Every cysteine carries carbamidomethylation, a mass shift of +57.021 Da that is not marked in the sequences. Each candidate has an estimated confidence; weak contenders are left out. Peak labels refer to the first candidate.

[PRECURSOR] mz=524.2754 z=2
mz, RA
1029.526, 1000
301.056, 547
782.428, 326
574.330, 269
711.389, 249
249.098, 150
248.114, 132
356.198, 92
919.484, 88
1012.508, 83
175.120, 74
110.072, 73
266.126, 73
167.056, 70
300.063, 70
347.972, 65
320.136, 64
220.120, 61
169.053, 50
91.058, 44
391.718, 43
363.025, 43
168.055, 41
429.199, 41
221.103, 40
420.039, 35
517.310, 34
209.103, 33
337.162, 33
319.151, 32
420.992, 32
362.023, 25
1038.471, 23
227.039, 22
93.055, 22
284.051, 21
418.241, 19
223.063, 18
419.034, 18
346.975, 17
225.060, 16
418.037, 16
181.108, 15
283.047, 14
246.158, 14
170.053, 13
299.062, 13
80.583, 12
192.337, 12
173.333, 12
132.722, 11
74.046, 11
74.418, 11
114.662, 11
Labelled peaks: 175.120 = y1 +R, 246.158 = y2 +A, 418.241 = y4 +TA, 517.310 = y5 +V, 574.330 = y6 +G, 711.389 = y7 +H, 356.198 = y7++, 782.428 = y8 +A, 391.718 = y8++, 919.484 = y9 +H, 266.126 = b2 +QH, 337.162 = b3 +A, 248.114 = b2-H2O, 249.098 = b2-NH3, 319.151 = b3-H2O, 320.136 = b3-NH3, 181.108 = internal HA-CO, 209.103 = internal HA, 110.072 = immonium H
What it could be:
- QHAHGVTAAR, probability 99%
Modifications: none | Molecular formula: C43H70N18O13 | Mass error: -0.7 ppm | Measured neutral mass: 1046.536 Da | Residues whose order the peaks leave open: T7-A8

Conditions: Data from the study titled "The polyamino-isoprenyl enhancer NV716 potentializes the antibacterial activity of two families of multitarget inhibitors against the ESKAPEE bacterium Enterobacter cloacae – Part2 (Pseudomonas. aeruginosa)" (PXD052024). This one is from Pseudomonas aeruginosa BWHPSA046. Recorded for this sample: strain: PAO1; material: total cell lysate; extract: streptavidin enrichment of desthiobiotin-clicked proteins. Cleavage enzyme: trypsin. MS instrument: Q Exactive Plus. Note that fragments of known charge are reported as if singly charged.